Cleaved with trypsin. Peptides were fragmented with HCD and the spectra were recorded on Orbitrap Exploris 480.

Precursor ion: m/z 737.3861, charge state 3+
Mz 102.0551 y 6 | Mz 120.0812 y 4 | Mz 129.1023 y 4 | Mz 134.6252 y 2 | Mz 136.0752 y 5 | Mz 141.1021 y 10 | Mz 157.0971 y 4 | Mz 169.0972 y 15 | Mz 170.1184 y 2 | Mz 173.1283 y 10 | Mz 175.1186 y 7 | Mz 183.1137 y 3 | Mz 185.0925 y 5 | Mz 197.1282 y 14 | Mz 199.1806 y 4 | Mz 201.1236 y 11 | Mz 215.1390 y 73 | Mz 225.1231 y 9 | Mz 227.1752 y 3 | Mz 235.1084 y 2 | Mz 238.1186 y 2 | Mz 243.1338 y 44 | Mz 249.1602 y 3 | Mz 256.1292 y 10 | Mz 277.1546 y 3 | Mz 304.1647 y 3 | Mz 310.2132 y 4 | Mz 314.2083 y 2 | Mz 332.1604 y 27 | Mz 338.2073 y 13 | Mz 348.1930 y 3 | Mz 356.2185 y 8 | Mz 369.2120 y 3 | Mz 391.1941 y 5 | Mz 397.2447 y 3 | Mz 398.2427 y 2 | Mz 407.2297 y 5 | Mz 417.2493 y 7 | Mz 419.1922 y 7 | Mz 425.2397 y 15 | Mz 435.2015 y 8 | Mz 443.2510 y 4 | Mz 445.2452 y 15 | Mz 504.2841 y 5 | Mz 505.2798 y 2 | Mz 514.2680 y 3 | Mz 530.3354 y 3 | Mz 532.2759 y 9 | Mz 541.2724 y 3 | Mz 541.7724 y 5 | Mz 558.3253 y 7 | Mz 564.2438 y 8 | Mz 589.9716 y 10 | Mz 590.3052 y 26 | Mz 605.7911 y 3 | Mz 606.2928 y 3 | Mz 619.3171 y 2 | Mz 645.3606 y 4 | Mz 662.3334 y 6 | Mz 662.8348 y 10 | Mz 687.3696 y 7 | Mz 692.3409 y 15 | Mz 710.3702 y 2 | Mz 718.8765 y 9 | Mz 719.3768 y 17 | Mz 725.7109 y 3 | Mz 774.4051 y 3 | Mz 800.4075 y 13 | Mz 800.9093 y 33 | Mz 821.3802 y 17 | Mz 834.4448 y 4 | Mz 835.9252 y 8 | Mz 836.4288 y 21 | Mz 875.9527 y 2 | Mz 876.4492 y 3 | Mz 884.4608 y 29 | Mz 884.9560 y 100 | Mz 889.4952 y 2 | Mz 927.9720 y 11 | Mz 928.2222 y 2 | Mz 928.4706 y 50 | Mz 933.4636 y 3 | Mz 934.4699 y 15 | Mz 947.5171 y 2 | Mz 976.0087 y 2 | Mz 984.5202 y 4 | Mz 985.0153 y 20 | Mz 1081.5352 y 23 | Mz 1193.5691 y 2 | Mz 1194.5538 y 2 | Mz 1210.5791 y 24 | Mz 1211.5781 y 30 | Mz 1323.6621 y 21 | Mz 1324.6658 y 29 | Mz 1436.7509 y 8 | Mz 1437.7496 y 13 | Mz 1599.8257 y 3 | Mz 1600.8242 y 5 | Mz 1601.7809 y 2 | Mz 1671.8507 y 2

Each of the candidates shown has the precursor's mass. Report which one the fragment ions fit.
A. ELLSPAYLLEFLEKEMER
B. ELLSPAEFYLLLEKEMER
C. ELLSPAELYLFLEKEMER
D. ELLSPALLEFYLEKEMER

Best fit: A
Matches (b and y ions) = 25 for A, 16 for B, 18 for C and 16 for D.

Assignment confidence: 0.99
Fragment assignments:
175.1186,y1
304.1647,y2
435.2015,y3
564.2438,y4
692.3409,y5
821.3802,y6
934.4699,y7
1081.5352,y8
541.2724,y8^2+
1210.5791,y9
605.7911,y9^2+
1323.6621,y10
662.3334,y10^2+
1436.7509,y11
718.8765,y11^2+
1599.8257,y12
800.4075,y12^2+
835.9252,y13^2+
884.4608,y14^2+
927.9720,y15^2+
984.5202,y16^2+
243.1338,b2
356.2185,b3
443.2510,b4
774.4051,b7
1193.5691,y9-17
710.3702,y11-17^2+
875.9527,y14-17^2+
976.0087,y16-17^2+
225.1231,b2-18
338.2073,b3-18
425.2397,b4-18
102.0551,a1
215.1390,a2
141.1021,internal PA-28
157.0971,internal SP-28
169.0972,internal PA
173.1283,internal LS-28
183.1137,internal LS-18
185.0925,internal SP
199.1806,internal LL-28
201.1236,internal LS
227.1752,internal LL
235.1084,internal AY
238.1186,internal SPA-18
249.1602,internal YL-28
256.1292,internal SPA
277.1546,internal YL
314.2083,internal LLS
332.1604,internal PAY
348.1930,internal AYL
369.2120,internal LSPA
419.1922,internal SPAY
445.2452,internal PAYL
558.3253,internal PAYLL
687.3696,internal PAYLLE
120.0812,imm F
136.0752,imm Y
606.2928,y9^2+ 13C
662.8348,y10^2+ 13C
876.4492,y14-17^2+ 13C
1211.5781,y9 13C
1324.6658,y10 13C
1437.7496,y11 13C
1600.8242,y12 13C